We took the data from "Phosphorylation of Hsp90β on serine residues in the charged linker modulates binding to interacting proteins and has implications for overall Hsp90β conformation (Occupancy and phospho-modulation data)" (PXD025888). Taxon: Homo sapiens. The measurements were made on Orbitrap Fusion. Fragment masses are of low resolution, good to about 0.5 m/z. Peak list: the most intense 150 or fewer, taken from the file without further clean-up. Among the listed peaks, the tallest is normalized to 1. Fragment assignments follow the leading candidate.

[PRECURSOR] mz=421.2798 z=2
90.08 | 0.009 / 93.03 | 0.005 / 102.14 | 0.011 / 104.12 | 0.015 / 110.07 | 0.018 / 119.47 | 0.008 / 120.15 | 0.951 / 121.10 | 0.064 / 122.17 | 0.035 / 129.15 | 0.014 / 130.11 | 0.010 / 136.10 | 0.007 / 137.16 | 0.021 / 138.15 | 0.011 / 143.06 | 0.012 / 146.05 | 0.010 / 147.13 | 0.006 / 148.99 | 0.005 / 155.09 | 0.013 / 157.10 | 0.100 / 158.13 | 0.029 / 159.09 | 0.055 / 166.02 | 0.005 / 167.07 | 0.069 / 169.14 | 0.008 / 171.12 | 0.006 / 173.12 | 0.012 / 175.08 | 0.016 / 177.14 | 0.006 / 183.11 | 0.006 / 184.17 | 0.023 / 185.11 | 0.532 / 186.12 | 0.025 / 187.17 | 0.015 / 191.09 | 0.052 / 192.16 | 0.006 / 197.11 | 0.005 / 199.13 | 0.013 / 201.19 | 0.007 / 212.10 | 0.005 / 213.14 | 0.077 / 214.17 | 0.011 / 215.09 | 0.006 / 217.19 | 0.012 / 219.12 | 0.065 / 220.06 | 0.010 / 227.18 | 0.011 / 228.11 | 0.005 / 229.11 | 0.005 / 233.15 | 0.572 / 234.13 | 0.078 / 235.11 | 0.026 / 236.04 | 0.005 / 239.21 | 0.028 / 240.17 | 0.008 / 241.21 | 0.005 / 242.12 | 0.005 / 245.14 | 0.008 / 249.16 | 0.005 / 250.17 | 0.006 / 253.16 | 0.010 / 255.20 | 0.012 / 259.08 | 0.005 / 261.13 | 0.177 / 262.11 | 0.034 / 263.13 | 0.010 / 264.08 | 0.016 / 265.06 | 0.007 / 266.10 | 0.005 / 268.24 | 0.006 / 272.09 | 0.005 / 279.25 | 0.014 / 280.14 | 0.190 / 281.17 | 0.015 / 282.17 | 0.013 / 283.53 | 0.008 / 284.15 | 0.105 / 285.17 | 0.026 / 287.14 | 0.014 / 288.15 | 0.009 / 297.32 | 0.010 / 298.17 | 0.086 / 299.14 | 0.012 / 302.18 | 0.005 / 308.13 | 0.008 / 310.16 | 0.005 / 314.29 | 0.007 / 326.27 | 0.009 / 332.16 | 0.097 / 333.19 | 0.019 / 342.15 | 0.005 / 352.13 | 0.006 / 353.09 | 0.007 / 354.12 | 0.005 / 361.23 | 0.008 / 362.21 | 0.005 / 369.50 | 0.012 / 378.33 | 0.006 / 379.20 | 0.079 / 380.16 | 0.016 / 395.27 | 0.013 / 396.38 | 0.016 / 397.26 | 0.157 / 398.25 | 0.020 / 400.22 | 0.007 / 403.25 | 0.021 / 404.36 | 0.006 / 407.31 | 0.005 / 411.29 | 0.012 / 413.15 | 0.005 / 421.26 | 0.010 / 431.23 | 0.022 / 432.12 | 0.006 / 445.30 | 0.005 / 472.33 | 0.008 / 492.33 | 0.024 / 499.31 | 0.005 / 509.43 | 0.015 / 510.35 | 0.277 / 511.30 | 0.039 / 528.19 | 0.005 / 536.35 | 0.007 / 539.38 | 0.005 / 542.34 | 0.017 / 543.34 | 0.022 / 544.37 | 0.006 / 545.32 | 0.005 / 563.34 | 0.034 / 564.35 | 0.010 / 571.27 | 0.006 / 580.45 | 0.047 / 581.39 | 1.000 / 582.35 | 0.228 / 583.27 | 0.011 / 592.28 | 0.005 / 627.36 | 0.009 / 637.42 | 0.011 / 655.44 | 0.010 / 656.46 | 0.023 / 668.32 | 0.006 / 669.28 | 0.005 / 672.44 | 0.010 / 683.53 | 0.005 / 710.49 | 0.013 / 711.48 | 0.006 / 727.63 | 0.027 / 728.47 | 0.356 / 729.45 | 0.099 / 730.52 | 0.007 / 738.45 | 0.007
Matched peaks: y1 +R(+10) 185.11 | y2 +L 298.17 | y3 +V 397.26 | y4 +L 510.35 | y5 +A 581.39 | y6 +F 728.47 | b2 +LF 261.13 | b3 +A 332.16 | y1-H2O 167.07 | y2-H2O 280.14 | y3-H2O 379.20 | y4-H2O 492.33 | y5-H2O 563.34 | a2 233.15 | Imm-F 120.15 | y3-H2O M+1 380.16 | y3 M+1 398.25 | y4 M+1 511.30 | y5-H2O M+1 564.35 | y5 M+1 582.35 | y6 M+1 729.45
Plausible peptides:
1. LFALVLR(+10) (high)
Elemental formula: C35[13C]6H70N6[15N]4O8
Explained intensity: 72%
Neutral mass: 840.545 Da
Order taken from the database: none